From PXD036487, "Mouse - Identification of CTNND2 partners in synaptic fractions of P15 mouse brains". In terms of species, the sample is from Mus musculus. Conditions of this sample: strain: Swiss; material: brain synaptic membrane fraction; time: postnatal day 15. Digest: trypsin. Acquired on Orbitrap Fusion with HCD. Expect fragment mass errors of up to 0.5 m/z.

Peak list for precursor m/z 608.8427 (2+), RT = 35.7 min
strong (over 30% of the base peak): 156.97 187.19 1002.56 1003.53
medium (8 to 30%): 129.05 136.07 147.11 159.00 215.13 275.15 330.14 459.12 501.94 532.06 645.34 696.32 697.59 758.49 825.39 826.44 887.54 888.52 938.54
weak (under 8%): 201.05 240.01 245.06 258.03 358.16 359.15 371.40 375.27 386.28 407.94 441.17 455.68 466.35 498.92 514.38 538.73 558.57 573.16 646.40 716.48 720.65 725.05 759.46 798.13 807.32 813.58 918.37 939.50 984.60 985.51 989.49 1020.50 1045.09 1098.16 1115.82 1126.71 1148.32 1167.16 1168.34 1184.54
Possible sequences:
1. TLDEILQEKK - firm, 99%
Elemental formula: C53H93N13O19
Calculated mass: 1215.6711 Da
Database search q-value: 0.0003
Neutral mass: 1215.671 Da
Residues whose order the peaks leave open: T1-L2, L6-E8
Peak labels:
147.11	y1+ +K
275.15	y2+ +K
645.34	y5+ +LQE
758.49	y6+ +I
887.54	y7+ +E
1002.56	y8+ +D
501.94	y8++
215.13	b2+ +TL
330.14	b3+ +D
459.12	b4+ +E
129.05	y1-H2O+
386.28	y3-H2O+
514.38	y4-H2O+
984.60	y8-H2O+
985.51	y8-NH3+
441.17	b4-H2O+
187.19	a2+
646.40	y5+ 13C
759.46	y6+ 13C
888.52	y7+ 13C
1003.53	y8+ 13C